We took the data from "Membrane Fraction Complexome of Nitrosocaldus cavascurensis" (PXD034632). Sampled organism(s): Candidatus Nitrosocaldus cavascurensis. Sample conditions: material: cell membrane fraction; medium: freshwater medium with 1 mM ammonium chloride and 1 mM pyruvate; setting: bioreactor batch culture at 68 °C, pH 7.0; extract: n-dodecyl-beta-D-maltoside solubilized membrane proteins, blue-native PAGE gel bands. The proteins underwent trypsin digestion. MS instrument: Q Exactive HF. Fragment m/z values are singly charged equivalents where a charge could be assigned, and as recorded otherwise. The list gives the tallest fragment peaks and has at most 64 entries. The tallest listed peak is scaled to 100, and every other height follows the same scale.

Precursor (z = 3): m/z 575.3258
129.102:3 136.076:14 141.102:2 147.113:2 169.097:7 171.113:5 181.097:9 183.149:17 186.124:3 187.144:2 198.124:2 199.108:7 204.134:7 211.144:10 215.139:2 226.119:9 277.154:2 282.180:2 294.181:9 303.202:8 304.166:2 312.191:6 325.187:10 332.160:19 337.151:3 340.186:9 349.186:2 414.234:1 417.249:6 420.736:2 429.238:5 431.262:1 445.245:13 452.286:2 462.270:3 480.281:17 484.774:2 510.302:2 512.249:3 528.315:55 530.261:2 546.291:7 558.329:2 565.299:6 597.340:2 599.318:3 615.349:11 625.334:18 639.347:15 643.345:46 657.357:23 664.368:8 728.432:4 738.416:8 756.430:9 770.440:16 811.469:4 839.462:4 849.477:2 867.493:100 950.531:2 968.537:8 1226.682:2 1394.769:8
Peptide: PTLPAYLTPIEPQVGK
P(correct): 99%
Formula: C81H130N18O23
Intensity explained: 94%
Bond coverage: 13 of 15
Precursor neutral mass: 1722.956 Da
Order not fixed by the main ion series: P1-T2, P4-A5
Ions assigned: [(129.102, "y1-H2O"), (136.076, "Y immonium"), (141.102, "internal PA-CO"), (147.113, "y1"), (169.097, "internal PA"), (171.113, "a2"), (181.097, "b2-H2O"), (183.149, "internal LP-CO"), (186.124, "y2-H2O"), (187.144, "internal TL-CO"), (198.124, "internal PQ-CO"), (199.108, "b2"), (204.134, "y2"), (211.144, "internal LP"), (215.139, "internal TL"), (226.119, "internal PQ"), (277.154, "internal YL"), (282.180, "internal LPA"), (294.181, "b3-H2O"), (303.202, "y3"), (312.191, "b3"), (325.187, "internal PQV"), (332.160, "internal PAY"), (340.186, "internal PIE"), (414.234, "y4-NH3"), (431.262, "y4"), (445.245, "internal LPAY"), (452.286, "a5"), (462.270, "b5-H2O"), (480.281, "b5"), (484.774, "y9²⁺"), (528.315, "y5"), (546.291, "internal PAYLT"), (565.299, "internal PIEPQ"), (615.349, "a6"), (625.334, "b6-H2O"), (639.347, "y6-H2O"), (643.345, "b6"), (657.357, "y6"), (664.368, "internal PIEPQV"), (728.432, "a7"), (738.416, "b7-H2O"), (756.430, "b7"), (770.440, "y7"), (839.462, "b8-H2O"), (849.477, "y8-H2O"), (867.493, "y8"), (950.531, "y9-H2O"), (968.537, "y9"), (1226.682, "y11-H2O"), (1394.769, "y13-H2O")]